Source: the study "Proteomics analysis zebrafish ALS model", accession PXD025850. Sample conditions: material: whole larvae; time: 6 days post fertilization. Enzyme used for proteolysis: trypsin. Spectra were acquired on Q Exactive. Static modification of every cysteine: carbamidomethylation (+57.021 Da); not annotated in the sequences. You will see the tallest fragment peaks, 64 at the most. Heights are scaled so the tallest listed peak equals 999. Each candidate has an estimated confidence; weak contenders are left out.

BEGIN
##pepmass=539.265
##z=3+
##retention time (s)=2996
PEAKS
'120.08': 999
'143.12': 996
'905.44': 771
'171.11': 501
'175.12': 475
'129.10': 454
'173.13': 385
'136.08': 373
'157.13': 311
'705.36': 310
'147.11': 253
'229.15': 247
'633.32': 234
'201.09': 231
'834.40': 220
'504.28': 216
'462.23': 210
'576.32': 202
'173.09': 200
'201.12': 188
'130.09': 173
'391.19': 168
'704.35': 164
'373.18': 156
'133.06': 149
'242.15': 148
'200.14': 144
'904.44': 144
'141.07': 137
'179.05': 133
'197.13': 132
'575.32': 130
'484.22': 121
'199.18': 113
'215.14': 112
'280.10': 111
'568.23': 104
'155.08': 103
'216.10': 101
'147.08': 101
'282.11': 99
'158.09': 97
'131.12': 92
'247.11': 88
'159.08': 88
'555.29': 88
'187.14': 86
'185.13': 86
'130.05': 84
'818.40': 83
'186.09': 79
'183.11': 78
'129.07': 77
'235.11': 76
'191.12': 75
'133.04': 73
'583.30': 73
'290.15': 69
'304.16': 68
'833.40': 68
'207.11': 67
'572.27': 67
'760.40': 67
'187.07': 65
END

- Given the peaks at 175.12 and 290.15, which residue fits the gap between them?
  The gap equals 115.03 and corresponds to aspartate (D), which has a residue mass of 115.03.

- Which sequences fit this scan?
  FAQHVSQGQELTDR - very strong

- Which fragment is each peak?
  imm. F 120.08
y1 175.12
y5 633.32
y4 504.28
y3 391.19
y3-H2O 373.18
b4 484.22
y1-NH3 158.09
y7 818.40
a2 191.12
b5 583.30
y2 290.15
Likely interfering peptide: AVAEELSAER, 2+, precursor 537.78. Ions: b2 171.11, b3 242.15, y2 304.16, y4 462.23, y5 575.32, y6 704.35, y7 833.40, y8 904.44